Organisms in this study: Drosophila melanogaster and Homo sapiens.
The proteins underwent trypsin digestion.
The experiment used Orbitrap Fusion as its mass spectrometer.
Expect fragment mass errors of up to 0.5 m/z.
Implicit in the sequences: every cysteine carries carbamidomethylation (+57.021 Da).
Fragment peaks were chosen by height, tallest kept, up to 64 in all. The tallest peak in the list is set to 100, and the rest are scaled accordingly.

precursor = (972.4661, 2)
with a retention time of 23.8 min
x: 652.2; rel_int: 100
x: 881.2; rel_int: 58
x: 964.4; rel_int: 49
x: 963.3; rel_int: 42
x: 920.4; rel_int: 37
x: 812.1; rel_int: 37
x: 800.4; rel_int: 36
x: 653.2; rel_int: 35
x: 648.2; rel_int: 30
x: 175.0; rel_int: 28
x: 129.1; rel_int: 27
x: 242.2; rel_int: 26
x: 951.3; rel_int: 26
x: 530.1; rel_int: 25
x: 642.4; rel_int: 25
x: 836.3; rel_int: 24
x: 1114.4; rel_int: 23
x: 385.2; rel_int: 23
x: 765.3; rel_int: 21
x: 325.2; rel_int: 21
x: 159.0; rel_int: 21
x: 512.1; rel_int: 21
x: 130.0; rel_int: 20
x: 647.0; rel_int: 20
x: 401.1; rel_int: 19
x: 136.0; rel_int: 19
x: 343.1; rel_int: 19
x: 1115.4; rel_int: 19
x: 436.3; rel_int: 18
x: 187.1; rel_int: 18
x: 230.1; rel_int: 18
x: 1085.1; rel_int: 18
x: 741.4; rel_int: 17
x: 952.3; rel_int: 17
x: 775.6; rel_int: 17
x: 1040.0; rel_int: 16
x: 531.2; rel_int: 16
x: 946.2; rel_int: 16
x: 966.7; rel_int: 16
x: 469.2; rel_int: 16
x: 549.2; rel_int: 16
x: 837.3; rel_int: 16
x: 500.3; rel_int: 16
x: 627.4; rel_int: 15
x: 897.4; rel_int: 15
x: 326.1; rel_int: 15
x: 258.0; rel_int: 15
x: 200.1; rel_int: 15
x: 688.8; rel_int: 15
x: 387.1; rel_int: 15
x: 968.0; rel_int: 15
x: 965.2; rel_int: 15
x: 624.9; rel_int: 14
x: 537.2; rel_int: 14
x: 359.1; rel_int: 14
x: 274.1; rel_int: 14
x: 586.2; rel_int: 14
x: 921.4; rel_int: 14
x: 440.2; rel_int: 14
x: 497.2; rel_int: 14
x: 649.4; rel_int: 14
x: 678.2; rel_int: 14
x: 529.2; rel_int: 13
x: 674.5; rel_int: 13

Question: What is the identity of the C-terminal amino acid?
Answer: It is arginine (R).

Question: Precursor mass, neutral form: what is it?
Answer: (m/z − 1.00728) × 2 = 1942.918 Da.

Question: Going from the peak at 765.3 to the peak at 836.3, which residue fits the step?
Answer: Here the gap is 71.0, a match for alanine (A) with its residue mass of 71.0.

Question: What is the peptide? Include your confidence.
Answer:
#1 QASMELGLYDAIPENHR | almost certain, 99%

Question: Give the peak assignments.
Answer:
- 136.0: immonium Y
- 175.0: y1
- 200.1: b2
- 401.1: b4-NH3
- 529.2: b5-H2O
- 530.1: b5-NH3
- 537.2: y4-H2O
- 652.2: y5
- 653.2: y5 iso1
- 765.3: y6
- 836.3: y7
- 837.3: y7 iso1
- 951.3: y8
- 952.3: y8 iso1
- 963.3: p-H2O++
- 964.4: p-NH3++
- 1114.4: y9
- 1115.4: y9 iso1

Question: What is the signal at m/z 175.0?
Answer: m/z 175.0 corresponds to y1, i.e. the last residue (R), charge 1+.

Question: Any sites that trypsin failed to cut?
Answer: No missed sites.

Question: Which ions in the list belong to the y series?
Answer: y1, y5, y6, y7, y8 and y9.